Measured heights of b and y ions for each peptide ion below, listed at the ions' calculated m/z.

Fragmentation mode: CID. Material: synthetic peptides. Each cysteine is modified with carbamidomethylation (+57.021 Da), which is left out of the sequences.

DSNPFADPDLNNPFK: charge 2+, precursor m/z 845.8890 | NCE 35
  294.181|1 (y2+)
  317.109|1 (b3+)
  391.234|6 (y3+)
  414.162|2 (b4+)
  424.219|1 (y7++)
  505.277|4 (y4+)
  530.259|1 (y9++)
  561.230|3 (b5+)
  565.777|1 (y10++)
  619.320|5 (y5+)
  632.267|15 (b6+)
  639.312|1 (y11++)
  687.838|100 (y12++)
  732.404|4 (y6+)
  744.859|22 (y13++)
  747.294|20 (b7+)
  788.376|1 (y14++)
  944.484|72 (y8+)
  959.374|1 (b9+)
  1059.510|53 (y9+)
  1072.458|4 (b10+)
  1130.548|20 (y10+)
  1186.501|4 (b11+)
  1277.616|4 (y11+)
  1300.544|6 (b12+)
  1374.669|13 (y12+)
  1397.597|1 (b13+)
  1488.712|1 (y13+)
  1544.665|1 (b14+)

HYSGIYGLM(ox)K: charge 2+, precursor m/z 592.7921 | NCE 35
  279.637|1 (b5++)
  294.148|5 (y2+)
  301.130|59 (b2+)
  314.162|1 (y5++)
  361.169|1 (b6++)
  388.162|3 (b3+)
  389.680|2 (b7++)
  399.215|1 (y7++)
  407.232|1 (y3+)
  445.183|1 (b4+)
  446.222|2 (b8++)
  464.254|7 (y4+)
  519.739|2 (b9++)
  524.263|2 (y9++)
  558.267|8 (b5+)
  627.317|10 (y5+)
  721.330|7 (b6+)
  740.401|2 (y6+)
  778.352|5 (b7+)
  797.423|18 (y7+)
  884.455|100 (y8+)
  891.436|11 (b8+)
  1038.471|7 (b9+)
  1047.518|32 (y9+)

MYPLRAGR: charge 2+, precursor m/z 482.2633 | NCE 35
  175.119|14 (y1+)
  230.143|1 (y4++)
  232.140|2 (y2+)
  286.685|2 (y5++)
  295.111|9 (b2+)
  303.178|11 (y3+)
  331.178|2 (b5++)
  335.211|100 (y6++)
  392.164|4 (b3+)
  395.207|4 (b7++)
  416.743|26 (y7++)
  459.279|26 (y4+)
  505.248|1 (b4+)
  572.363|6 (y5+)
  661.349|6 (b5+)
  669.415|40 (y6+)
  732.386|1 (b6+)
  789.408|13 (b7+)
  832.479|2 (y7+)

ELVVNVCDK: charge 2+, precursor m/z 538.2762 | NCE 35
  243.134|9 (b2+)
  261.123|1 (y4++)
  262.140|3 (y2+)
  342.202|10 (b3+)
  367.679|3 (y6++)
  417.213|19 (y7++)
  422.170|26 (y3+)
  441.271|5 (b4+)
  473.755|1 (y8++)
  521.239|31 (y4+)
  555.314|1 (b5+)
  635.282|100 (y5+)
  654.382|2 (b6+)
  734.350|57 (y6+)
  814.413|1 (b7+)
  833.419|22 (y7+)
  929.440|1 (b8+)
  946.503|1 (y8+)

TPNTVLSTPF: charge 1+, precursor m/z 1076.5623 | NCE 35
  313.151|5 (b3+)
  364.187|1 (y3+)
  414.198|2 (b4+)
  451.219|1 (y4+)
  513.267|25 (b5+)
  564.303|8 (y5+)
  626.351|51 (b6+)
  663.371|3 (y6+)
  713.383|13 (b7+)
  764.419|2 (y7+)
  814.430|100 (b8+)
  878.462|2 (y8+)
  911.483|6 (b9+)
  975.515|1 (y9+)

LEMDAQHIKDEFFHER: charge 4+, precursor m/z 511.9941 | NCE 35
  175.119|3 (y1+)
  221.114|2 (y3++)
  243.134|67 (b2+)
  288.805|1 (y6+++)
  294.648|3 (y4++)
  304.162|2 (y2+)
  327.147|1 (y7+++)
  356.183|1 (b9+++)
  369.845|2 (y8+++)
  374.174|3 (b3+)
  407.540|1 (y9+++)
  413.182|3 (b7++)
  432.704|12 (y6++)
  437.540|6 (b11+++)
  441.220|11 (y3+)
  453.226|8 (y10+++)
  486.562|6 (b12+++)
  489.201|5 (b4+)
  490.217|15 (y7++)
  519.592|43 (y12+++)
  533.771|1 (b9++)
  535.585|5 (b13+++)
  554.265|10 (y8++)
  557.934|100 (y13+++)
  560.238|3 (b5+)
  581.272|3 (b14+++)
  588.289|6 (y4+)
  591.285|8 (b10++)
  610.807|8 (y9++)
  624.286|8 (b15+++)
  655.806|5 (b11++)
  679.336|10 (y10++)
  688.297|1 (b6+)
  729.340|2 (b12++)
  735.357|4 (y5+)
  743.365|2 (y11++)
  778.884|8 (y12++)
  802.874|1 (b13++)
  825.356|2 (b7+)
  836.397|15 (y13++)
  864.400|1 (y6+)
  871.404|1 (b14++)
  901.918|1 (y14++)
  938.440|1 (b8+)
  966.439|1 (y15++)
  979.427|2 (y7+)
  1107.522|1 (y8+)
  1220.606|1 (y9+)

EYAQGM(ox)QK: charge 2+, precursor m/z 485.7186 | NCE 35
  147.113|10 (y1+)
  240.118|5 (y4++)
  275.171|15 (y2+)
  293.113|5 (b2+)
  304.147|16 (y5++)
  339.666|29 (y6++)
  364.150|5 (b3+)
  422.207|16 (y3+)
  479.228|100 (y4+)
  549.230|5 (b5+)
  607.287|19 (y5+)
  678.324|22 (y6+)
  696.266|5 (b6+)
  824.324|8 (b7+)

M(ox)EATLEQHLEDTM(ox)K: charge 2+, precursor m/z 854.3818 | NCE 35
  277.085|14 (b2+)
  294.148|7 (y2+)
  348.122|20 (b3+)
  395.196|71 (y3+)
  445.208|4 (y7++)
  449.170|13 (b4+)
  509.237|5 (y8++)
  510.223|46 (y4+)
  535.253|10 (b9++)
  562.254|7 (b5+)
  599.774|4 (b10++)
  630.300|8 (y10++)
  639.265|42 (y5+)
  657.288|3 (b11++)
  691.297|21 (b6+)
  716.343|69 (y12++)
  752.349|49 (y6+)
  780.864|30 (y13++)
  781.329|30 (b13++)
  819.355|30 (b7+)
  889.408|68 (y7+)
  956.414|31 (b8+)
  1017.467|35 (y8+)
  1069.498|39 (b9+)
  1146.510|78 (y9+)
  1198.541|52 (b10+)
  1259.594|44 (y10+)
  1313.568|100 (b11+)
  1360.641|35 (y11+)
  1414.615|10 (b12+)
  1431.678|14 (y12+)
  1560.721|2 (y13+)
  1561.651|7 (b13+)

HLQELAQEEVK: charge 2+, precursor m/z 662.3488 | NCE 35
  246.181|8 (y2+)
  251.150|39 (b2+)
  311.171|1 (b5++)
  346.690|1 (b6++)
  352.185|1 (y6++)
  375.224|3 (y3+)
  379.209|4 (b3+)
  408.727|1 (y7++)
  410.719|1 (b7++)
  473.248|1 (y8++)
  475.241|4 (b8++)
  504.266|7 (y4+)
  508.251|10 (b4+)
  537.277|1 (y9++)
  539.762|3 (b9++)
  589.296|1 (b10++)
  593.819|6 (y10++)
  621.336|18 (b5+)
  632.325|10 (y5+)
  692.373|14 (b6+)
  703.362|22 (y6+)
  816.446|21 (y7+)
  820.431|14 (b7+)
  945.489|37 (y8+)
  949.474|13 (b8+)
  1073.547|100 (y9+)
  1078.516|36 (b9+)
  1177.585|17 (b10+)
  1186.631|24 (y10+)

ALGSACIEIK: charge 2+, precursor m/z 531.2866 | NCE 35
  185.128|13 (b2+)
  242.150|9 (b3+)
  260.197|16 (y2+)
  329.182|9 (b4+)
  367.199|4 (y6++)
  389.239|2 (y3+)
  400.219|23 (b5+)
  439.226|13 (y8++)
  495.768|13 (y9++)
  502.324|47 (y4+)
  560.250|2 (b6+)
  662.354|2 (y5+)
  673.334|3 (b7+)
  733.391|22 (y6+)
  802.376|22 (b8+)
  820.423|9 (y7+)
  877.445|100 (y8+)
  915.460|19 (b9+)
  990.529|1 (y9+)

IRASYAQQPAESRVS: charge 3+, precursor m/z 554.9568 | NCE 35
  171.118|1 (b3++)
  181.113|1 (y3++)
  205.118|1 (y2+)
  214.634|1 (b4++)
  270.192|1 (b2+)
  289.151|1 (y5++)
  296.166|1 (b5++)
  331.685|4 (b6++)
  341.230|1 (b3+)
  361.219|2 (y3+)
  373.196|76 (y7++)
  395.714|27 (b7++)
  428.262|7 (b4+)
  437.225|14 (y8++)
  448.251|8 (y4+)
  459.743|100 (b8++)
  501.254|4 (y9++)
  508.270|4 (b9++)
  543.788|5 (b10++)
  577.294|10 (y5+)
  591.325|6 (b5+)
  608.309|9 (b11++)
  618.304|1 (y11++)
  648.331|7 (y6+)
  651.826|2 (b12++)
  662.362|12 (b6+)
  697.339|1 (y13++)
  729.876|11 (b13++)
  745.384|94 (y7+)
  775.390|1 (y14++)
  779.410|9 (b14++)
  790.421|11 (b7+)
  873.442|6 (y8+)
  918.479|25 (b8+)
  1001.501|1 (y9+)
  1072.538|1 (y10+)
  1086.569|1 (b10+)

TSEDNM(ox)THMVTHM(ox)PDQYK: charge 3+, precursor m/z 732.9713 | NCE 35
  277.134|1 (y4++)
  310.176|4 (y2+)
  318.130|3 (b3+)
  325.661|1 (y5++)
  399.179|4 (y6++)
  433.157|8 (b4+)
  438.235|18 (y3+)
  466.674|3 (b8++)
  467.708|7 (y7++)
  518.232|17 (y8++)
  532.195|11 (b9++)
  547.199|7 (b5+)
  553.262|5 (y4+)
  567.766|33 (y9++)
  632.253|75 (b11++)
  633.286|31 (y10++)
  650.314|51 (y5+)
  700.782|31 (b12++)
  701.816|100 (y11++)
  752.340|6 (y12++)
  774.300|30 (b13++)
  795.283|5 (b7+)
  797.350|22 (y6+)
  825.857|3 (y13++)
  882.879|36 (y14++)
  932.341|12 (b8+)
  934.409|6 (y7+)
  940.392|41 (y15++)
  944.369|18 (b16++)
  1025.901|23 (b17++)
  1035.456|9 (y8+)
  1063.382|6 (b9+)
  1134.525|4 (y9+)
  1162.450|6 (b10+)
  1263.498|6 (b11+)
  1265.565|4 (y10+)
  1400.557|1 (b12+)
  1402.624|1 (y11+)

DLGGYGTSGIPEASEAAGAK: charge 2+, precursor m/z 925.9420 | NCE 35
  275.171|6 (y3+)
  343.161|4 (b4+)
  346.208|15 (y4+)
  417.246|22 (y5+)
  506.225|24 (b5+)
  522.272|1 (y11++)
  546.288|14 (y6+)
  563.246|13 (b6+)
  594.299|1 (y13++)
  633.320|37 (y7+)
  664.294|24 (b7+)
  673.333|1 (y15++)
  704.357|59 (y8+)
  751.326|23 (b8+)
  754.865|12 (y16++)
  783.376|20 (y17++)
  808.347|26 (b9+)
  811.886|48 (y18++)
  833.400|11 (y9+)
  868.429|16 (y19++)
  930.453|62 (y10+)
  1018.484|2 (b11+)
  1043.537|43 (y11+)
  1100.558|100 (y12+)
  1147.527|14 (b12+)
  1187.590|95 (y13+)
  1218.564|15 (b13+)
  1288.638|34 (y14+)
  1305.596|6 (b14+)
  1345.659|88 (y15+)
  1434.638|4 (b15+)
  1505.675|8 (b16+)
  1508.723|3 (y16+)
  1565.744|1 (y17+)
  1576.713|10 (b17+)
  1622.766|1 (y18+)
  1633.734|2 (b18+)
  1704.771|10 (b19+)

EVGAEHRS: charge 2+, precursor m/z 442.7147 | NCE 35
  229.118|11 (b2+)
  262.151|18 (y2+)
  264.630|2 (y4++)
  286.140|4 (b3+)
  300.148|12 (y5++)
  312.143|4 (b6++)
  328.659|100 (y6++)
  357.177|5 (b4+)
  378.193|36 (y7++)
  390.193|33 (b7++)
  399.210|59 (y3+)
  486.219|5 (b5+)
  528.253|45 (y4+)
  599.290|10 (y5+)
  623.278|5 (b6+)
  656.311|89 (y6+)
  755.379|1 (y7+)
  779.379|1 (b7+)